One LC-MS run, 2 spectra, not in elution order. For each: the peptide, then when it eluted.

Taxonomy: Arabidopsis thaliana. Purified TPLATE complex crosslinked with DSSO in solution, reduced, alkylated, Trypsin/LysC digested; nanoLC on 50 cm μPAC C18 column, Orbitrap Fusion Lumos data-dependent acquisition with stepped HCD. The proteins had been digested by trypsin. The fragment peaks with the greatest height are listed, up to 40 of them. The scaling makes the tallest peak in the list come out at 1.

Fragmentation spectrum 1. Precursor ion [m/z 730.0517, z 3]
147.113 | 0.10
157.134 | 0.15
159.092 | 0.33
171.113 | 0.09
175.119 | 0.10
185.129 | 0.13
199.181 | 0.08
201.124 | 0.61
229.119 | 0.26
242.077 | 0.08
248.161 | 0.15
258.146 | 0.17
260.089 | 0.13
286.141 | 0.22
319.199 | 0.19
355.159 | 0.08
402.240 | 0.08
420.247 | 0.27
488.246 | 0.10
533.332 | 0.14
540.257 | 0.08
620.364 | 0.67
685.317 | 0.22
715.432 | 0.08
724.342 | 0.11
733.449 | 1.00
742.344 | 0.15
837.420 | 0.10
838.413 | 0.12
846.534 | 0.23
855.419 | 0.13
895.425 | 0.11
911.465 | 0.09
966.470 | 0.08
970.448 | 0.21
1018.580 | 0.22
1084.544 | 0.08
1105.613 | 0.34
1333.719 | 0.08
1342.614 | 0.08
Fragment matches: 147.113 y1; 171.113 int IG; 201.124 a2; 229.119 b2; 242.077 int SD[Carbamidomethyl]-H2O; 248.161 y2; 258.146 a3; 260.089 int SD[Carbamidomethyl]; 286.141 b3; 319.199 y3; 402.240 y4-H2O; 420.247 y4; 533.332 y5; 620.364 y6; 685.317 b7; 715.432 y7-H2O; 733.449 y7; 742.344 b8; 837.420 b9-H2O; 846.534 y8; 855.419 b9; 970.448 b10; 1018.580 y9; 1105.613 y10; 1333.719 y12; 1342.614 b13
Plausible peptides:
1. DIGQDGVGLDLSD[Carbamidomethyl]ILSLTATK - 90%
Eluted at 149.6 min

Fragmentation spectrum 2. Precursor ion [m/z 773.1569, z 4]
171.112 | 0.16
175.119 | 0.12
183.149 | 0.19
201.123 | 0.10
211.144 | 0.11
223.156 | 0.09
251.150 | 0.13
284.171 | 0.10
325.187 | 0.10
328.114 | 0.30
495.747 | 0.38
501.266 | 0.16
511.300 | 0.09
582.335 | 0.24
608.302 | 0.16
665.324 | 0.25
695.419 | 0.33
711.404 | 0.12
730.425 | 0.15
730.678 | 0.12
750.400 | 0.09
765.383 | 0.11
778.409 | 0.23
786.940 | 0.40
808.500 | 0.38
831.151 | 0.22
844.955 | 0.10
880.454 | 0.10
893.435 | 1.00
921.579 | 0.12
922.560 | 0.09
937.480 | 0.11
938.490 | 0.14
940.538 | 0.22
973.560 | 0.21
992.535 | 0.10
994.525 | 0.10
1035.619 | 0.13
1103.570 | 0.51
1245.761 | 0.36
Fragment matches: 171.112 int GL; 183.149 int PL-CO; 211.144 int PL; 223.156 a2; 251.150 b2; 284.171 y2; 325.187 int PLN; 328.114 int DDP; 495.747 b9++; 511.300 y4; 582.335 y5; 608.302 b5; 665.324 b6; 695.419 y6; 778.409 b7; 786.940 y14++; 808.500 y7; 893.435 b8; 921.579 y8; 937.480 y17++; 1035.619 y9; 1103.570 b10; 1245.761 y11
Plausible peptides:
1. HIDLEGLDPLLADDPDDPLNIIIANIHK - 99%
Eluted at 159.3 min